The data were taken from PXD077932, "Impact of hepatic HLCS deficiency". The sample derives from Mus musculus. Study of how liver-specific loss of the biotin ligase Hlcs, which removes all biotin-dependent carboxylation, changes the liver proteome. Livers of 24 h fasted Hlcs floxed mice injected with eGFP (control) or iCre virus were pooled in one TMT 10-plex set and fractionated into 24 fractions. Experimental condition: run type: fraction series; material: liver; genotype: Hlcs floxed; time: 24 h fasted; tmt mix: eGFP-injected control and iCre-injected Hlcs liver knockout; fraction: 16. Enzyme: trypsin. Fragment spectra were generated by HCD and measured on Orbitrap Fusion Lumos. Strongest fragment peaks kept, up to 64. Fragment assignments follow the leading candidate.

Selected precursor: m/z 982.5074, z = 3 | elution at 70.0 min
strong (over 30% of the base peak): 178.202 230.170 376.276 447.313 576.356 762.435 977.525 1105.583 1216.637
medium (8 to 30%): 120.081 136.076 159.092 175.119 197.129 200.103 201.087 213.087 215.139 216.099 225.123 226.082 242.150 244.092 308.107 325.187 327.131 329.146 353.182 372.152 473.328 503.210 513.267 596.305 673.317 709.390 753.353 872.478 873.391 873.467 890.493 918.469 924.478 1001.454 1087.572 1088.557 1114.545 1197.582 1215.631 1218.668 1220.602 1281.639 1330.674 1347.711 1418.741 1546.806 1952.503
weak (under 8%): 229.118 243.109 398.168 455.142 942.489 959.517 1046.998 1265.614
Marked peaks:
- 376.276: y1+
- 447.313: y2+
- 576.356: y3+
- 762.435: y4+
- 890.493: y5+
- 977.525: y6+
- 1105.583: y7+
- 1218.668: y8+
- 1347.711: y9+
- 1418.741: y10+
- 1546.806: y11+
- 673.317: b7+
- 873.391: b9+
- 1001.454: b10+
- 1114.545: b11+
- 872.478: y5-H2O+
- 873.467: y5-NH3+
- 959.517: y6-H2O+
- 1087.572: y7-H2O+
- 1088.557: y7-NH3+
- 1330.674: y9-NH3+
- 1197.582: b12-H2O+
- 197.129: internal LT-H2O
- 200.103: internal QA
- 201.087: internal AE
- 215.139: internal LT
- 216.099: internal QS
- 242.150: internal QL
- 244.092: internal DQ
- 329.146: internal AEQ
- 159.092: immonium W
- 230.170: tag ion
Peptide: VSTDQAAAEQLTLAQAELQSQWEAK(+229.16)
Chance of being right: 99%
Close rivals: nothing close
Modifications: a TMT 6/10/11-plex tag on K25; Calculated monoisotopic mass: 2944.4981 Da; Intensity explained: 65%; Backbone bonds with an ion: 15 of 24; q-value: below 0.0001; Protein match: FK506-binding protein 15 (Fkbp15, Q6P9Q6); Precursor neutral mass: 2944.500 Da; Stretches of unproven order: V1-A7, A8-E9, T12-A14